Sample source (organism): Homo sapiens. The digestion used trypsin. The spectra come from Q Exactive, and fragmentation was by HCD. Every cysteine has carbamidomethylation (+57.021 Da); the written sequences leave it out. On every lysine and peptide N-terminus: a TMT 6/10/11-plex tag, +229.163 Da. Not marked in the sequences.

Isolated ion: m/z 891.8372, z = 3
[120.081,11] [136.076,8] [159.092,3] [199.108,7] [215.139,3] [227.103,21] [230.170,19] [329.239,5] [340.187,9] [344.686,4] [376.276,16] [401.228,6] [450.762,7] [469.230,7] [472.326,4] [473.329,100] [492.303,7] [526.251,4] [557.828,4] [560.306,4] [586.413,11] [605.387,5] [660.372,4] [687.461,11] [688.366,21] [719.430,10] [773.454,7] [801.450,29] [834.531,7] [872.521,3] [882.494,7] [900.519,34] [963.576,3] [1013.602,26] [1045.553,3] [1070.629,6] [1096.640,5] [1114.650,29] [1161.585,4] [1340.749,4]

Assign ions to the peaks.
376.276 y1+ +K
473.329 y2+ +P
586.413 y3+ +L
687.461 y4+ +T
834.531 y5+ +F
963.576 y6+ +E
560.306 b3+ +LGC
688.366 b4+ +Q
801.450 b5+ +I
900.519 b6+ +V
1013.602 b7+ +L
1114.650 b8+ +T
1340.749 b10+ +PE
1096.640 b8-H2O+
660.372 a4+
773.454 a5+
872.521 a6+
199.108 int. TP
215.139 int. LT
227.103 int. PE
340.187 int. PEL
469.230 int. PELE
526.251 int. PELEG
120.081 immonium F
230.170 intact tag

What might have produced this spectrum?
LGCQIVLTPELEGAEFTLPK (confidence 0.99)

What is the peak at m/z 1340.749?
The annotation at m/z 1340.749 is b10+, which stands for the first 10 residues (LGCQIVLTPE), charge 1+.

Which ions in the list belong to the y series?
y1, y2, y3, y4, y5 and y6.

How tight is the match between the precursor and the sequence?
+1.2 ppm, based on a calculated m/z of 891.8361.